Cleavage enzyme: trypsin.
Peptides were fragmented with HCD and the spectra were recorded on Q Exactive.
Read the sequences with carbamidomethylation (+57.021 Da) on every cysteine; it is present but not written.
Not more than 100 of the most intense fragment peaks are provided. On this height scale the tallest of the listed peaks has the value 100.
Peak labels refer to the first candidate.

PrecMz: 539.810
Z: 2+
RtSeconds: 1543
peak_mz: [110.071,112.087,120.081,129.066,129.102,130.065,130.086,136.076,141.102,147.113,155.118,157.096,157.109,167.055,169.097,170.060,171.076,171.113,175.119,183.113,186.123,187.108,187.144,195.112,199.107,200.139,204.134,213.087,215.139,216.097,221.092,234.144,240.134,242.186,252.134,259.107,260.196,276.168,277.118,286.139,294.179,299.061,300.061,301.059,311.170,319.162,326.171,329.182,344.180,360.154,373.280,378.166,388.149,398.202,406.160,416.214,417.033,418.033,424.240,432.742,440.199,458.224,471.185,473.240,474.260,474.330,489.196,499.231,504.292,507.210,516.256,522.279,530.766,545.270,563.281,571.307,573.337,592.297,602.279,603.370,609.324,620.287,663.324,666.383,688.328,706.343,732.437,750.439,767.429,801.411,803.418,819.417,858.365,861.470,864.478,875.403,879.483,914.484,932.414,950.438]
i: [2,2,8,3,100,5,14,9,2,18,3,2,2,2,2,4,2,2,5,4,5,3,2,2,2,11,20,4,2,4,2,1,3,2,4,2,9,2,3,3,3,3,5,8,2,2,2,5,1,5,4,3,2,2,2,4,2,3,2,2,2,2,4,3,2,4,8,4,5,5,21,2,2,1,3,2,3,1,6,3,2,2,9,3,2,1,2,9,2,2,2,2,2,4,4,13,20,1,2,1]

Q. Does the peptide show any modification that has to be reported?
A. No, nothing to report.

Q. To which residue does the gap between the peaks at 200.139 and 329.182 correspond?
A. The gap amounts to 129.043; the matching residue is glutamate (E) at residue mass 129.043.

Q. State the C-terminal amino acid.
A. Lysine (K)

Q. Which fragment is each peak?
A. 129.102 is y1-H2O, 879.483 is y7, 147.113 is y1, 130.086 is y1-NH3, 200.139 is b2, 750.439 is y6, 260.196 is y2, 120.081 is imm. F, 504.292 is y8^2, 507.210 is int(EFET), 360.154 is int(FET-H2O), 329.182 is b3, 861.470 is y7-H2O, 183.113 is b2-NH3, 474.330 is y4, 373.280 is y3, 603.370 is y5, 378.166 is int(FET), 311.170 is b3-H2O, 406.160 is int(EFE), 242.186 is y2-H2O, 688.328 is b6-H2O, 388.149 is int(EFE-H2O), 819.417 is b7, 326.171 is int(ETI-H2O), 801.411 is b7-H2O, 344.180 is int(ETI), 706.343 is b6

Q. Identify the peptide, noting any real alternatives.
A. AKEFETILK
Conf.: 0.99

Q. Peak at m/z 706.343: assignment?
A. At m/z 706.343 the ion is b6, which denotes the first 6 residues (AKEFET), charge 1+.

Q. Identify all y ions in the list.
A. y1, y2, y3, y4, y5, y6, y7 and y8.

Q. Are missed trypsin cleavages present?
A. Missed cleavage count: 1; located after K2.